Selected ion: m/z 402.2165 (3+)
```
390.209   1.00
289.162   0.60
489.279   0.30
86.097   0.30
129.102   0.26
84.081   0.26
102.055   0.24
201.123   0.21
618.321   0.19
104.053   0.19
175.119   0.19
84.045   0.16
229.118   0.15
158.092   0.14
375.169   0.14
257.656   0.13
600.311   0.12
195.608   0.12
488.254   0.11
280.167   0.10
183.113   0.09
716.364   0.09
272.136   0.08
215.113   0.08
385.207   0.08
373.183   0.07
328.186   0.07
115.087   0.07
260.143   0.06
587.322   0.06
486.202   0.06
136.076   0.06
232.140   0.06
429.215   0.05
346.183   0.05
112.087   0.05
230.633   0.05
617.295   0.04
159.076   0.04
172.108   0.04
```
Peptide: MKDIVEVTGGR (confidence 95%)
Protein: Small ribosomal subunit protein uS4 (rpsD, C7GCX6) | Position in protein: 146-156 | Neutral mass: 1203.628 Da | Order taken from the database: M1-K2
Labelled peaks: 84.045: imm E-18; 84.081: imm K-17; 86.097: imm L/I; 102.055: imm E; 104.053: imm M; 112.087: imm R-17; 158.092: y(1)-17; 159.076: internal TG; 175.119: y(1); 183.113: internal VT-18; 195.608: y(4)^2; 201.123: internal VT; 215.113: y(2)-17; 229.118: internal DI; 232.140: y(2); 260.143: b(2); 272.136: y(3)-17; 289.162: y(3); 328.186: internal DIV; 373.183: y(4)-17; 375.169: b(3); 390.209: y(4); 488.254: b(4); 489.279: y(5); 587.322: b(5); 600.311: y(6)-18; 618.321: y(6); 716.364: b(6)

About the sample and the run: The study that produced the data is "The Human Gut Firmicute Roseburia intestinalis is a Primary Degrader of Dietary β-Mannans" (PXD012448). Sampled organism(s): Roseburia intestinalis L1-82. Conditions of this sample: strain: L1-82; genome: PRJNA30005; medium: YCFA with 0.5% acetylated galactoglucomannan; time: mid-exponential phase. Peptides were generated by digestion with trypsin. The fragmentation method was HCD, and the measurements were made on Q Exactive.